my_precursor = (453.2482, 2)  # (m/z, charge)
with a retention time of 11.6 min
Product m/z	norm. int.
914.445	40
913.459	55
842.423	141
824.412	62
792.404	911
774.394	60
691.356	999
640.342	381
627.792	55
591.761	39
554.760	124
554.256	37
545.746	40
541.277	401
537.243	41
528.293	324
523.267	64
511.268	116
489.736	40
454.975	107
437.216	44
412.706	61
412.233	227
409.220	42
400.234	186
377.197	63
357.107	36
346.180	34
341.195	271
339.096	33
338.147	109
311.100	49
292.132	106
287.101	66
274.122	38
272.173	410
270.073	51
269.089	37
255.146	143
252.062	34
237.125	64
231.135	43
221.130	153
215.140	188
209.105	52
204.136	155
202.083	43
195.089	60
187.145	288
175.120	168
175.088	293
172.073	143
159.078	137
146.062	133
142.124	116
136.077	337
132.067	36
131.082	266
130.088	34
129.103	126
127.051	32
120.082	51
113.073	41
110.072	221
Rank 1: ITYQQPR, 99%
PTMs: none; Monoisotopic mass: 904.4767 Da; Source protein: Alpha-ketoglutarate-dependent dioxygenase alkB homolog 3 (ALKBH3, Q96Q83); Position in protein: 125-131; Taxon: Homo sapiens; Precursor neutral mass: 904.482 Da; Order not shown by the fragments: none
Annotation:
Imm-Y 136.077
y1 175.120
a2 187.145
b2 215.140
y2-NH3 255.146
y2 272.173
int. YQ 292.132
y5^2+ 346.180
y3 400.234
y4-NH3 511.268
y4 528.293
y5 691.356
y6-H2O 774.394
y6 792.404

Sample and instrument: This sample is of Homo sapiens origin. Precursors were fragmented using HCD.